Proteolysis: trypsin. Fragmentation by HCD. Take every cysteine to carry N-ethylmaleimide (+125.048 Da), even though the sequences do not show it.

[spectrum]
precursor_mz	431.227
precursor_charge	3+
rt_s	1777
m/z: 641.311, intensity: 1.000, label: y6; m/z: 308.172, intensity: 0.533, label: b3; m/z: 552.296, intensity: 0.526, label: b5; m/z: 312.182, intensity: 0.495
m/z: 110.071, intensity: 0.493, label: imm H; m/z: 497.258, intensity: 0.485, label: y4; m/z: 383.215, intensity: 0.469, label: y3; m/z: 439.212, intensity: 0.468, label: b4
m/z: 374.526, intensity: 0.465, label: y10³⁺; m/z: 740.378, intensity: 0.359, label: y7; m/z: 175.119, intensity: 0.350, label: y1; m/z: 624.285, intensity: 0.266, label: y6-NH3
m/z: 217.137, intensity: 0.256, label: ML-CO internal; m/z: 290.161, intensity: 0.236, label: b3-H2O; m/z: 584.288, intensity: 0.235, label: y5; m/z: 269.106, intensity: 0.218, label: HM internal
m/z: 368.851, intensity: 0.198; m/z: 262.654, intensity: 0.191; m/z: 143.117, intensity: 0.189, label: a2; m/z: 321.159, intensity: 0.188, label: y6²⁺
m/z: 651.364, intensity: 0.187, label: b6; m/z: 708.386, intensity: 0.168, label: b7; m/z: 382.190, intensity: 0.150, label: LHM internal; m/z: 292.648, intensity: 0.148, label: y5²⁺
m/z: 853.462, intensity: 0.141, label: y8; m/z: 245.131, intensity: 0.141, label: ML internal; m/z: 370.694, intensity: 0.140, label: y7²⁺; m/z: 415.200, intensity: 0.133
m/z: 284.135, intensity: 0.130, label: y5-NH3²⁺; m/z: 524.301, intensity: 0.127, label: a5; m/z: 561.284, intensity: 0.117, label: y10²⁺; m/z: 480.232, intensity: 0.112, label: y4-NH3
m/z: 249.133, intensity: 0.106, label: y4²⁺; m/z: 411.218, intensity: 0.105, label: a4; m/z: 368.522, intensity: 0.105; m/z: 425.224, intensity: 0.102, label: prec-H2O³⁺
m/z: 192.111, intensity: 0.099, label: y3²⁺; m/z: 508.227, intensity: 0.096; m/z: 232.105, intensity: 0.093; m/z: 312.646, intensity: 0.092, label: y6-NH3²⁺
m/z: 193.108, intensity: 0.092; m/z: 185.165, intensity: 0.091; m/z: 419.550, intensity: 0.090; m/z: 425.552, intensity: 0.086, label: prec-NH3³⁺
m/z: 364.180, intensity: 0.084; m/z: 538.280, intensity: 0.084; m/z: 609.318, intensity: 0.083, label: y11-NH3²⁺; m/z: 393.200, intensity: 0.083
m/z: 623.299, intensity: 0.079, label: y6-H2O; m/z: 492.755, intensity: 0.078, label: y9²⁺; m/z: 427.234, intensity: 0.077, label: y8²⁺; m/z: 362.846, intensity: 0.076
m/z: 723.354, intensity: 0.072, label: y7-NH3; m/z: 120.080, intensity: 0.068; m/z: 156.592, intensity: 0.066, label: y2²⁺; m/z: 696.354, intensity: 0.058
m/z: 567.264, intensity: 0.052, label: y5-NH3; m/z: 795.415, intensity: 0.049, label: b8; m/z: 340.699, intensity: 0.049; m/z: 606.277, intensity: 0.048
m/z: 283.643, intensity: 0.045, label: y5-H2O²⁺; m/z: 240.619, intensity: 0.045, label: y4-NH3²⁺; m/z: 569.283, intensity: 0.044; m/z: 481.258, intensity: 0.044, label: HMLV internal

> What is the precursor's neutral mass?
Result 1290.659 Da; calc: (m/z − 1.00728) × 3.

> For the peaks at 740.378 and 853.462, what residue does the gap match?
It works out to 113.084, which fits leucine or isoleucine (L/I) (residue mass 113.084).

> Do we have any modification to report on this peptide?
No, there is none to report.

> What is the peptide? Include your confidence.
GLHMLVGSNAHR
Certainty: 0.99